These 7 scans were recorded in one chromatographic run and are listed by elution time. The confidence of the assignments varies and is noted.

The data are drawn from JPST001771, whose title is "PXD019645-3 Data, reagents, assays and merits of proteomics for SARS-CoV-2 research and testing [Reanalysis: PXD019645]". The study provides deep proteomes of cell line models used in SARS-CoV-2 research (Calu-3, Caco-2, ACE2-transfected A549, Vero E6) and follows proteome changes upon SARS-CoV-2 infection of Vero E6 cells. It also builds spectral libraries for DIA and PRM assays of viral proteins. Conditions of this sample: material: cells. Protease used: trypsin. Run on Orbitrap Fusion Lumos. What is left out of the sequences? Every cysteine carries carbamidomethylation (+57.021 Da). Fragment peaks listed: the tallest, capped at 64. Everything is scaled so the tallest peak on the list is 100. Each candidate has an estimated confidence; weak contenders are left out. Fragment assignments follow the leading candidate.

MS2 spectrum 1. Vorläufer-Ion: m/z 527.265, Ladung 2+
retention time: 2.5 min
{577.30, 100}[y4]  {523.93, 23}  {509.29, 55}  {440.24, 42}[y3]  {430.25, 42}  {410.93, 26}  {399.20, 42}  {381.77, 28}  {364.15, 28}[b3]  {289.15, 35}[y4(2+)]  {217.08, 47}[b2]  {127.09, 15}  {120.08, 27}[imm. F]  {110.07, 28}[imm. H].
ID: SEFIHHQR
Conf.: 0.75
Could also be: none

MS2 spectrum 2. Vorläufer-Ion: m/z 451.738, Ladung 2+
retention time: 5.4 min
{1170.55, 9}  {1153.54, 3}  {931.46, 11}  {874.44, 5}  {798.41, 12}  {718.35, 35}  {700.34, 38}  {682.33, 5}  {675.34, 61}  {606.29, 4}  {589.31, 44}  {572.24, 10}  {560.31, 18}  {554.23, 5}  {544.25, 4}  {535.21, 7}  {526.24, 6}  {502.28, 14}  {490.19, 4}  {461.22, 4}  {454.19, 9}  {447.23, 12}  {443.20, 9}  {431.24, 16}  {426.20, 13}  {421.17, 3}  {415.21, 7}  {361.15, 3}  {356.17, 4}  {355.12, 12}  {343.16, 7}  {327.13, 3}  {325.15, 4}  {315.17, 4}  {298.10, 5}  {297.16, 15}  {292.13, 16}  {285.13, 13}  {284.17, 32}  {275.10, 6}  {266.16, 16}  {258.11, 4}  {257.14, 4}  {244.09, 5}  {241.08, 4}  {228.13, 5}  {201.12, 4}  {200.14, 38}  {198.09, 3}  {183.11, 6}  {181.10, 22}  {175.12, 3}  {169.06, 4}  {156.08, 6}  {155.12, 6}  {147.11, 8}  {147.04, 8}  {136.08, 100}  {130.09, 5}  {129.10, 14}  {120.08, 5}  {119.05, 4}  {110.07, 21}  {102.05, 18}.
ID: not identified

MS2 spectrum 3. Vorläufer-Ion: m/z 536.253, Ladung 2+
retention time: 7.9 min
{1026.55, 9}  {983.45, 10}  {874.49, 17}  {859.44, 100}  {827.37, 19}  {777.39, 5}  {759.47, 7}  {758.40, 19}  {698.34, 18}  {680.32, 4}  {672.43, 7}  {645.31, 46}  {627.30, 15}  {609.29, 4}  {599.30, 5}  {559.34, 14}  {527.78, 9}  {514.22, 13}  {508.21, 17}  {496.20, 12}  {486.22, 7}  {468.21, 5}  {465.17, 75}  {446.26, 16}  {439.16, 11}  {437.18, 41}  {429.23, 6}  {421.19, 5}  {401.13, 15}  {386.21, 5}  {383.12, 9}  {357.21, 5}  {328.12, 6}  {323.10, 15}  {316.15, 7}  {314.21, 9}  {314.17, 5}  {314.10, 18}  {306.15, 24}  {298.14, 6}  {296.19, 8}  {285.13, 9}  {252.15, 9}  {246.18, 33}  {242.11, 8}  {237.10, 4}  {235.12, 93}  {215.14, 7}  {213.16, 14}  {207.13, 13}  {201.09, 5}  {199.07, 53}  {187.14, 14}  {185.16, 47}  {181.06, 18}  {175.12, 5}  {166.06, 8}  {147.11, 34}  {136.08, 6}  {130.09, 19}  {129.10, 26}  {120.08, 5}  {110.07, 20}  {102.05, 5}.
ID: no confident match

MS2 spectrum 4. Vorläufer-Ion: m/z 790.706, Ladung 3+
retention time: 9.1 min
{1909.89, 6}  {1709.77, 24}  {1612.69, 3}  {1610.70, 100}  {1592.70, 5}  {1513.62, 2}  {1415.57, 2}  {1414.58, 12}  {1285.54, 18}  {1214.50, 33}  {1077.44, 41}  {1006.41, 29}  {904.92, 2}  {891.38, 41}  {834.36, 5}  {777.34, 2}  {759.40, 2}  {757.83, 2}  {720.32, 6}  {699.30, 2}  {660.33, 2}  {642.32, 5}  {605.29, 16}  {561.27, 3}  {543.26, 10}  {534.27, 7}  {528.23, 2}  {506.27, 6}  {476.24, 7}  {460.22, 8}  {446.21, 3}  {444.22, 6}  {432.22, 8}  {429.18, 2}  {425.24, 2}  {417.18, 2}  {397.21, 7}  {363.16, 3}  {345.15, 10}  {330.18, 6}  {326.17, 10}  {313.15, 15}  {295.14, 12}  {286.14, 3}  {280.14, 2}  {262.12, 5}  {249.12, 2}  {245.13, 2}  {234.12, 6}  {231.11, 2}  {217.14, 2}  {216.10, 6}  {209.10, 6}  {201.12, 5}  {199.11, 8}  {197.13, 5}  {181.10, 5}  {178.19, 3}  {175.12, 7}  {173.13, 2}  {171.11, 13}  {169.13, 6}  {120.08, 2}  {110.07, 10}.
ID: unknown

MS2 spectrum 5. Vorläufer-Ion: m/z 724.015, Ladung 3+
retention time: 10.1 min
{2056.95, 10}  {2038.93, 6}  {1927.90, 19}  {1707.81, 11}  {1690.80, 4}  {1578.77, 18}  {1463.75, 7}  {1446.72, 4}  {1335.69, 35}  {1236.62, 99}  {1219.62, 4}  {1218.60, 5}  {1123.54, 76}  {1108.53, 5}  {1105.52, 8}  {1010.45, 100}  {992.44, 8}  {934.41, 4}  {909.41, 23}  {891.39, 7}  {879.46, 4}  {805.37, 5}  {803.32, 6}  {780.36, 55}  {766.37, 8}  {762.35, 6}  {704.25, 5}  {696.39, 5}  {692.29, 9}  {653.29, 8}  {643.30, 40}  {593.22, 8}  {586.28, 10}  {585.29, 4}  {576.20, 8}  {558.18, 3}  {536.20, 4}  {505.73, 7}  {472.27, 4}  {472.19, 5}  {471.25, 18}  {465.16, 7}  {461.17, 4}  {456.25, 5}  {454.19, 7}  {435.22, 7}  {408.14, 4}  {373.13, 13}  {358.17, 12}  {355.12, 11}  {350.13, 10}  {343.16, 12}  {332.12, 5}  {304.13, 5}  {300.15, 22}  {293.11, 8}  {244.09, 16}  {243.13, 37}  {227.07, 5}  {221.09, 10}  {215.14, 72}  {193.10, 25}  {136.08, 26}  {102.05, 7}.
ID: not identified

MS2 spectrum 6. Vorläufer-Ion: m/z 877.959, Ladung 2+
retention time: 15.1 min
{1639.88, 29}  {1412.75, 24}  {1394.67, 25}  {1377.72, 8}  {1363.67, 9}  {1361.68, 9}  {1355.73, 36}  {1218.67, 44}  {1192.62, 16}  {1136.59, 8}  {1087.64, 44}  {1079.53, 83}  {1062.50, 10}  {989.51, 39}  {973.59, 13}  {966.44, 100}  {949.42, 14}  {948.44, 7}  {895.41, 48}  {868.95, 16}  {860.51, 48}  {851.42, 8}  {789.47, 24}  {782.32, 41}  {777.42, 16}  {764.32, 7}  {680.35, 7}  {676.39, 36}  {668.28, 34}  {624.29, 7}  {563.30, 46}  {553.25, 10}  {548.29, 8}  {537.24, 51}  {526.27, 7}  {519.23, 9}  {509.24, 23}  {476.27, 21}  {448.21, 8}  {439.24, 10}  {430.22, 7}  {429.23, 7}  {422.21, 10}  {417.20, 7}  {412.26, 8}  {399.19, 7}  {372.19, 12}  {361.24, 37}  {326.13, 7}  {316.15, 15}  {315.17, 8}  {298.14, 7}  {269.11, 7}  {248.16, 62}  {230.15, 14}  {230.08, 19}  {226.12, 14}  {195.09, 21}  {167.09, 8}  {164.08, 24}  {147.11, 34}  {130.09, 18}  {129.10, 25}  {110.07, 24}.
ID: unidentified

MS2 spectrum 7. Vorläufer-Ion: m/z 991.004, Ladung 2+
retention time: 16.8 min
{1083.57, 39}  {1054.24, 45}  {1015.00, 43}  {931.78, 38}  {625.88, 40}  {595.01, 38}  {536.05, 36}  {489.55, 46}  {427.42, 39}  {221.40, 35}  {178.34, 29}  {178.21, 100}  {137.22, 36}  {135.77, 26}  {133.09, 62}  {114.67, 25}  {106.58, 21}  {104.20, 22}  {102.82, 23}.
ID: unidentified